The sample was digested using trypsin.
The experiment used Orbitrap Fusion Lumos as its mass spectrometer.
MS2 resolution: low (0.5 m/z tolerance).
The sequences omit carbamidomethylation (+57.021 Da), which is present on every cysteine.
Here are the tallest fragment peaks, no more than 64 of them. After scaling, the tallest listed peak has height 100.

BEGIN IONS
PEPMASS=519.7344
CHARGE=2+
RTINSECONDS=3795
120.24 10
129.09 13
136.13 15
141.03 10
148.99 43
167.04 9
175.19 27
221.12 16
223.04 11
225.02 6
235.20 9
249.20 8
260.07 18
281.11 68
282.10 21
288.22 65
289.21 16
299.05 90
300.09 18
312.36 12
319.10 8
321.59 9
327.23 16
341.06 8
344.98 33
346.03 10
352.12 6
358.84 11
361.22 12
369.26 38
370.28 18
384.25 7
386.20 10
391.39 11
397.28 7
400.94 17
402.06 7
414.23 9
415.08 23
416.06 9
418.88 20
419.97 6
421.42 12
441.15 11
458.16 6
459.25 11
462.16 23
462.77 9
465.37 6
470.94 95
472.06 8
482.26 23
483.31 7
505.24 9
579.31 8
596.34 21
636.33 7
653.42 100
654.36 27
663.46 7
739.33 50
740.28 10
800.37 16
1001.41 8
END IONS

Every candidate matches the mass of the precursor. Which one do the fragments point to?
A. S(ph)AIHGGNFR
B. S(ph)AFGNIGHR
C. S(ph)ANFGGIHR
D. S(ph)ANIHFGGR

Answer: B

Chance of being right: 0.99
Peak annotations:
653.42,y6+
470.94,parent-H3PO4++
299.05,y5++
288.22,b3-H3PO4+
369.26,y3+
175.19,y1+
654.36,y6+ 13C
482.26,y4+
596.34,y5+
400.94,y7++
221.12,b2-H2O+
327.23,y6++
800.37,y7+
459.25,b5-H3PO4+
120.24,immonium F
141.03,b2-H3PO4+
386.20,b3+
579.31,y5-NH3+
636.33,y6-NH3+
483.31,y4+ 13C
352.12,y3-NH3+
465.37,y4-NH3+